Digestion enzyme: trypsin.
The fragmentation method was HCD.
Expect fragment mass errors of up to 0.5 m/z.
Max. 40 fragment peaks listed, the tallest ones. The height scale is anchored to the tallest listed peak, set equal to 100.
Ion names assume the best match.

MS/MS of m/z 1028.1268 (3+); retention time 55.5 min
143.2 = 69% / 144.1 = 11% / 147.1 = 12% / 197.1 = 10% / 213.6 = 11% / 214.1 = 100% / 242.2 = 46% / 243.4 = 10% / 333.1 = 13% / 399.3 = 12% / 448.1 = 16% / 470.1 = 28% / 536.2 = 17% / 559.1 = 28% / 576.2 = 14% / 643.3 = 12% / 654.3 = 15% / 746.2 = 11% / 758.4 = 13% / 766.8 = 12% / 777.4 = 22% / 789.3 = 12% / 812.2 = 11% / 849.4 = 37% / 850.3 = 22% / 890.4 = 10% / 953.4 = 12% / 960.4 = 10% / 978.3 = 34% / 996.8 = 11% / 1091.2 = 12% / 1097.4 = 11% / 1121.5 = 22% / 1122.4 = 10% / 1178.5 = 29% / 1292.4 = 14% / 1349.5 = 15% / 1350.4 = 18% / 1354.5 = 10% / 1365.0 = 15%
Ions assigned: a1 (143.2); y1 (147.1); a2 (214.1); b2 (242.2); y3 (333.1); y4 (448.1); b4 (470.1); y5-NH3 (559.1); y5 (576.2); b11(2+) (643.3); b7 (777.4); y7 (849.4); y7 iso1 (850.3); b8 (890.4); b16(2+) (953.4); y8-H2O (960.4); y8 (978.3); b17(2+) (996.8); y18(2+) (1097.4); y10 (1178.5); y11 (1292.4); y12 (1349.5); y23(2+) (1365.0)
Sequences that fit:
1. [Carbamidomethyl]-LALDVAHIHEEC[Carbamidomethyl]C[Carbamidomethyl]QGNSLEC[Carbamidomethyl]LQDGEK [55%]
Measured neutral mass: 3081.359 Da